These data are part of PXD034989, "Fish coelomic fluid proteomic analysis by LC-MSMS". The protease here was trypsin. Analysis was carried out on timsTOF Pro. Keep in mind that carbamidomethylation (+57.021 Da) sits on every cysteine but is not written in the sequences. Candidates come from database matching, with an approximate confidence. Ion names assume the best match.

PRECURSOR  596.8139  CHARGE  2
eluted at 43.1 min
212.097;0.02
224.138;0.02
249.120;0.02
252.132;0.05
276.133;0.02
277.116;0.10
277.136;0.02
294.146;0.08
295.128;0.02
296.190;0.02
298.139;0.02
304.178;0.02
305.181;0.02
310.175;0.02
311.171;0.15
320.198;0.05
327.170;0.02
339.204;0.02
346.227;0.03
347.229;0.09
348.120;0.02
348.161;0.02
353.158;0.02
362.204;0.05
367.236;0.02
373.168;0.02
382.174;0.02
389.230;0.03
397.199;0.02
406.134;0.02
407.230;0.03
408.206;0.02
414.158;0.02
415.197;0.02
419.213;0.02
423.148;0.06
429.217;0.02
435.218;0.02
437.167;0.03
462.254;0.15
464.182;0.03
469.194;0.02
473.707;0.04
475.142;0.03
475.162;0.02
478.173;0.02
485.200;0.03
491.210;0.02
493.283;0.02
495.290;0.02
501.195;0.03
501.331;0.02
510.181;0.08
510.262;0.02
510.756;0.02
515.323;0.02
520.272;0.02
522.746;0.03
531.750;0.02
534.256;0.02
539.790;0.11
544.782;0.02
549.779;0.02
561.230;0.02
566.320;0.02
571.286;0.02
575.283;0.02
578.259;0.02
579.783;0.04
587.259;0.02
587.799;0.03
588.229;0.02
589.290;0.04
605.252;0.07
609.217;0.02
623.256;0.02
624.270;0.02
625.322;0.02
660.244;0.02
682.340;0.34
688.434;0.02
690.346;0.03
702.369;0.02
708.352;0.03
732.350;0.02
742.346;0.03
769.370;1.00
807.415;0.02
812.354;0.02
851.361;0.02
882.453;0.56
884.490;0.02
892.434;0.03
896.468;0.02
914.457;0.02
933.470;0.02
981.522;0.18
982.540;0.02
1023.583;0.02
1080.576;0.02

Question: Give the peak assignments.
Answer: 294.15 b3-NH3 | 311.17 b3 | 347.23 y3 | 407.23 b4-NH3 | 423.15 int(SGYD) | 462.25 y4 | 539.79 y10++ | 625.32 y5 | 682.34 y6 | 769.37 y7 | 882.45 y8 | 981.52 y9

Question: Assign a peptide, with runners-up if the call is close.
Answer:
  NPVISGYDSLK (confidence 0.99)

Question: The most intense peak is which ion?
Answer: Assignment for m/z 769.370: y7, i.e. the last 7 residues (SGYDSLK), charge 1+.